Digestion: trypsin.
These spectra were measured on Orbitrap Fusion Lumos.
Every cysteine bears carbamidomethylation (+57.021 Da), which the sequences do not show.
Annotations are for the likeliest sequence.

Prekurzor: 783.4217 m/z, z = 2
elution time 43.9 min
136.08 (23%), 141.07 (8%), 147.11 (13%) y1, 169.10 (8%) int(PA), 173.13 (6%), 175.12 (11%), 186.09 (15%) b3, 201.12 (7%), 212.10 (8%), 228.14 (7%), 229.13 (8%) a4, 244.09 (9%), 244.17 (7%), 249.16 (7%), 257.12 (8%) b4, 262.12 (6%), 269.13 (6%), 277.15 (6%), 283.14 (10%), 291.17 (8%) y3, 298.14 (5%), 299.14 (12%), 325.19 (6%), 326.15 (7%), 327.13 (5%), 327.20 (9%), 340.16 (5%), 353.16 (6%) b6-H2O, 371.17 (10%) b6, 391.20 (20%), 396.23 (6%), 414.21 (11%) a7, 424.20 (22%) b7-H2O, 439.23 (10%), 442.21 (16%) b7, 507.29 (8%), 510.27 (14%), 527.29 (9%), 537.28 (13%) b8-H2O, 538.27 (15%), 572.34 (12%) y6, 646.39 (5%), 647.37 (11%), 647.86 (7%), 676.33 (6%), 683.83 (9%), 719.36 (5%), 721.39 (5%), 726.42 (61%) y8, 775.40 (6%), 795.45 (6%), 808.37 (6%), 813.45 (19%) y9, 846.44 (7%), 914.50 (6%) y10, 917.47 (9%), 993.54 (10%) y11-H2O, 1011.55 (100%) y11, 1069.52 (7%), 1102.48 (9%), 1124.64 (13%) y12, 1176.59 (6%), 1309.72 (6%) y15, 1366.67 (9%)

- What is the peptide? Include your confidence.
  GGAAGGALPTSPGPALGSK (confidence 99%)

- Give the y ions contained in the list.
  y1, y3, y6, y8, y9, y10, y11, y12 and y15.

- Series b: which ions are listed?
  b3, b4, b6 and b7.

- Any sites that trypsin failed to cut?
  None were missed.